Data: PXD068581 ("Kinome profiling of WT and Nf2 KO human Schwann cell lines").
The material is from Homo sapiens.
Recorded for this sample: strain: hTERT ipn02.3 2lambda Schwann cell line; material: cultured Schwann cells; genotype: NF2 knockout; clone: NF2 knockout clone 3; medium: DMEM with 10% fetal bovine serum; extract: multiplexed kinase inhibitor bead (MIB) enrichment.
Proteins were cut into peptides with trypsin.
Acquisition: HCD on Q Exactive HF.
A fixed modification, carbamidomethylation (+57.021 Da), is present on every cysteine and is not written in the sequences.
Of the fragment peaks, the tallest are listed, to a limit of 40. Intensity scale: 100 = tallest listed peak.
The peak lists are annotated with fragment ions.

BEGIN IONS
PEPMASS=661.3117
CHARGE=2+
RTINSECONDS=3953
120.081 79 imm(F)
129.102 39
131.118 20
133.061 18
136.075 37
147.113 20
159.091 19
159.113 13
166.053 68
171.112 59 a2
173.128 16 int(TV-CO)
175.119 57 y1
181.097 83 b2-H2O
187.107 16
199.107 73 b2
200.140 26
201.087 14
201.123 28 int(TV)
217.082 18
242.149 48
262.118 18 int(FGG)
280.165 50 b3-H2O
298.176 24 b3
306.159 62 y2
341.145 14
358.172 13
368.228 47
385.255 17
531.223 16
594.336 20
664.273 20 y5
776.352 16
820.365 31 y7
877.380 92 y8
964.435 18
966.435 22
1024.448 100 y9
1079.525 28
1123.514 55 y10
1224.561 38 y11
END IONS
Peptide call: PTVFGGVQDDMR - 0.99
Theoretical neutral mass: 1320.6132 Da; Mass error: -3.3 ppm; Matched intensity: 61%; Bonds covered: 8 of 11; Source protein: Aldehyde dehydrogenase X, mitochondrial (ALDH1B1, P30837); Location: 400-411; Taxon: Homo sapiens; Observed mass: 1320.609 Da